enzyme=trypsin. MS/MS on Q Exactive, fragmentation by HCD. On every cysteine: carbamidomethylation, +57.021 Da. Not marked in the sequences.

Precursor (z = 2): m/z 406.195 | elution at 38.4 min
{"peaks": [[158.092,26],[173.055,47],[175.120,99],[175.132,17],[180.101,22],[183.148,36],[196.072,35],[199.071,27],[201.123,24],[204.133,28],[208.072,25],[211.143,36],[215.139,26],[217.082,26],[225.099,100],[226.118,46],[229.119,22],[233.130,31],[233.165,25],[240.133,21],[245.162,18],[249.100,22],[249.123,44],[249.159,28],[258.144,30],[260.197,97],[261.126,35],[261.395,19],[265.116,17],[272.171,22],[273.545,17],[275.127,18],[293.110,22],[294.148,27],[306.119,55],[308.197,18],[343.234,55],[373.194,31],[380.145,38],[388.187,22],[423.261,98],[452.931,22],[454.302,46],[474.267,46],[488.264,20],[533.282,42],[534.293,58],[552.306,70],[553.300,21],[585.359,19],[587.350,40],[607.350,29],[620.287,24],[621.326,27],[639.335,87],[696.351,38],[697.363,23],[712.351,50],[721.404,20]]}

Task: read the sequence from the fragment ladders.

Precursor m/z 406.195, charge 2+, neutral mass 810.375 Da.

Here is the y series, read from the C-terminus and starting from water plus a proton (19.018):
y2 260.197: +241.179 = a gap that may be K + L/I (this step gives no order)
y3 423.261: +163.064 = Y
y4 552.306: +129.045 = E
y5 639.335: +87.029 = S
y6 696.351: +57.016 = G
From the final y ion to the whole peptide (MH+): 115.03 = D

These singly charged ions give only part of the sequence: DGSEY{241.179}.

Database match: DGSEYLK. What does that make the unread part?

LK weighs 241.179, for the gap of 241.179.
Calculated mass 810.376 Da; observed 810.375 Da.

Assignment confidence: firm, 98%
Labelled peaks:
y2 260.197
y3 423.261
y4 552.306
y5 639.335
y6 696.351
b2 173.055
y4-H2O 534.293
y5-H2O 621.326
int(SEY) 380.145